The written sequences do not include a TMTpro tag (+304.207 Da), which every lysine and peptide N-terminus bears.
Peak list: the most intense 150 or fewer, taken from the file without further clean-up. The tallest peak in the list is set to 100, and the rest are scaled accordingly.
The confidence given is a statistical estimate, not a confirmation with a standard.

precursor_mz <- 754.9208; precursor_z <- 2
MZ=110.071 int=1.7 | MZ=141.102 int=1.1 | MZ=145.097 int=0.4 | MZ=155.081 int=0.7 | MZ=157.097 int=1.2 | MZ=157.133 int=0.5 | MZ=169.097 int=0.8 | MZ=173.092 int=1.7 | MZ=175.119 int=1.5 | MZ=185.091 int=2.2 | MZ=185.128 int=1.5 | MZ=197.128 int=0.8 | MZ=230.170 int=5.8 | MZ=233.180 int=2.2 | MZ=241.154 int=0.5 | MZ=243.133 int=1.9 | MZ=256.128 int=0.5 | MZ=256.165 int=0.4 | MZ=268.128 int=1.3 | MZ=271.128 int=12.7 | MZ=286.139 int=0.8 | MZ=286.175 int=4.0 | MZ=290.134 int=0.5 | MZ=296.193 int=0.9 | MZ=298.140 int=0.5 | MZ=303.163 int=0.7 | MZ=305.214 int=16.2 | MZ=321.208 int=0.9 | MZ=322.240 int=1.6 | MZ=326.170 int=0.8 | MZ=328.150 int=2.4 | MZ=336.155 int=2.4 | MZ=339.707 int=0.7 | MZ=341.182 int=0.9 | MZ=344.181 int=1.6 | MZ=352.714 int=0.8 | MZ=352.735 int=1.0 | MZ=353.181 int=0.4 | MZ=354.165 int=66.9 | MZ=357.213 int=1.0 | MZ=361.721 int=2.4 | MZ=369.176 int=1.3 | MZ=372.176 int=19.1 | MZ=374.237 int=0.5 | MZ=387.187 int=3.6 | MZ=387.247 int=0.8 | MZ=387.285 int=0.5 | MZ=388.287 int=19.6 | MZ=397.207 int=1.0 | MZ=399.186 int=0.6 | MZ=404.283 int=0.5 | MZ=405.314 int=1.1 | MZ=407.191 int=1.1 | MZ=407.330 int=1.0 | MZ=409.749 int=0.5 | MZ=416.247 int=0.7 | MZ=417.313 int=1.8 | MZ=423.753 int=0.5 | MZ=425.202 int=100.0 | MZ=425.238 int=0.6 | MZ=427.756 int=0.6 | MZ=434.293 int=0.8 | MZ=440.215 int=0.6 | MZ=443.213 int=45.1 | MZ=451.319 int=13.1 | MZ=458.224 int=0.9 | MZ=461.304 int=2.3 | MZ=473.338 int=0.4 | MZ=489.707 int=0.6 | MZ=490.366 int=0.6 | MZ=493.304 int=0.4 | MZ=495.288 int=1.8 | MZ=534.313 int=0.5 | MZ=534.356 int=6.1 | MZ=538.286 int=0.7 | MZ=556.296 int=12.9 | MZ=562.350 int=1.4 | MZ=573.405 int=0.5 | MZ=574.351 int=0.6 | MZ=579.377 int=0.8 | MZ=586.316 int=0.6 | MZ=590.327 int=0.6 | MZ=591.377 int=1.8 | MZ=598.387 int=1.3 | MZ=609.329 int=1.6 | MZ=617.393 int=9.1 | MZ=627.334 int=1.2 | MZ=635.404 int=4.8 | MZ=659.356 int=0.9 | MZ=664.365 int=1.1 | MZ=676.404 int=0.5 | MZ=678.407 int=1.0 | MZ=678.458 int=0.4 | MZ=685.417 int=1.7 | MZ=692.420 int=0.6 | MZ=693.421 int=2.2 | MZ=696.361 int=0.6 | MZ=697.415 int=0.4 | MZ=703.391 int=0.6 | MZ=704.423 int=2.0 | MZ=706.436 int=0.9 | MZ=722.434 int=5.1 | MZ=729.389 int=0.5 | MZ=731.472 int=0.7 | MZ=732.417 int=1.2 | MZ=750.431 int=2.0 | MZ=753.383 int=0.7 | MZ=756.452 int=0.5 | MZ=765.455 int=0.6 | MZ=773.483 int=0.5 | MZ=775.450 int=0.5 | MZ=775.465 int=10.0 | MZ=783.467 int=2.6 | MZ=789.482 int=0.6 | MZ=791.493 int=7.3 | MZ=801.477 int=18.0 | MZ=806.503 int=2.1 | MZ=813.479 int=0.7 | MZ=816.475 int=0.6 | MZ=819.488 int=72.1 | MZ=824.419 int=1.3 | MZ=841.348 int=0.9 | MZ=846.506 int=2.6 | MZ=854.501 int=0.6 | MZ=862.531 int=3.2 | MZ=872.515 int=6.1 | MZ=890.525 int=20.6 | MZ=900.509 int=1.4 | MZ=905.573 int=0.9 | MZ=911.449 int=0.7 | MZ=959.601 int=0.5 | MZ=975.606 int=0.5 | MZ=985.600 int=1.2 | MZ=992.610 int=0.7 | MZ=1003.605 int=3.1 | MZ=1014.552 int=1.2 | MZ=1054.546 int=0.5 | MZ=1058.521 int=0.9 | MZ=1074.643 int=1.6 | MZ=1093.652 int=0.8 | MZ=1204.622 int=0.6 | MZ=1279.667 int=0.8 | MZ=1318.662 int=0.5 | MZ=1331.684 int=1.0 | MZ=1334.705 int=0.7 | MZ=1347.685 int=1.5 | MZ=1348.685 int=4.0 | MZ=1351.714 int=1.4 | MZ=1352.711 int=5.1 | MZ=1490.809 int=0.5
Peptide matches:
#1 W[Trp->Kynurenin]NSGASFK | 40%
Fragment ions: 451.319 [y1] | 598.387 [y2] | 685.417 [y3] | 813.479 [y5] | 900.509 [y6] | 1014.552 [y7] | 495.288 [b1] | 609.329 [b2] | 696.361 [b3] | 824.419 [b5] | 911.449 [b6] | 1058.521 [b7] | 434.293 [y1-NH3] | 305.214 [intact tag]

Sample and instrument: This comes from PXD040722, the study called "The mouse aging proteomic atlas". Source organism: Mus musculus. Proteolysis: trypsin. Instrument | Orbitrap Fusion Lumos.